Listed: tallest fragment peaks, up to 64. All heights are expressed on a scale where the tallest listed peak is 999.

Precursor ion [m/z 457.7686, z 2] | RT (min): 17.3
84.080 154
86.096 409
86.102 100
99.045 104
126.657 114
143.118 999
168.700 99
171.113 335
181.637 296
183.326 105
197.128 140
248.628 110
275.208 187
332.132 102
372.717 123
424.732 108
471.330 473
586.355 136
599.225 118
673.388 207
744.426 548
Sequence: GLASDPVKK
Reliability: 99%
Alternative assignments: none close
Modified residues: none; Elemental formula: C40H71N11O13; Calculated monoisotopic mass: 913.5233 Da; Precursor mass error: -0.7 ppm; Intensity explained: 75%; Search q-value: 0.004; Protein: Chlorophyll a-b binding protein CP29.2, chloroplastic (LHCB4.2, Q9XF88); Residues: 224-232; Taxon: Arabidopsis thaliana; Precursor neutral mass: 913.523 Da; Specificity: one end was not made by the enzyme
Interpreted peaks: 275.208 -> y2, 471.330 -> y4, 586.355 -> y5, 673.388 -> y6, 744.426 -> y7, 372.717 -> y7++, 171.113 -> b2, 143.118 -> a2, 197.128 -> int PV, 84.080 -> immonium K-NH3, 86.096 -> immonium L/I

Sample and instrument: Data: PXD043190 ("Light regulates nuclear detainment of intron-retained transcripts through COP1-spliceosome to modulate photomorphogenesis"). Organism: Arabidopsis thaliana. Conditions of this sample: genotype: DCS1 overexpression (YFP tag); treatment: immunoprecipitation bait DCS1 (YFP tag). enzyme=trypsin. Instrument and fragmentation method: Orbitrap Fusion, HCD.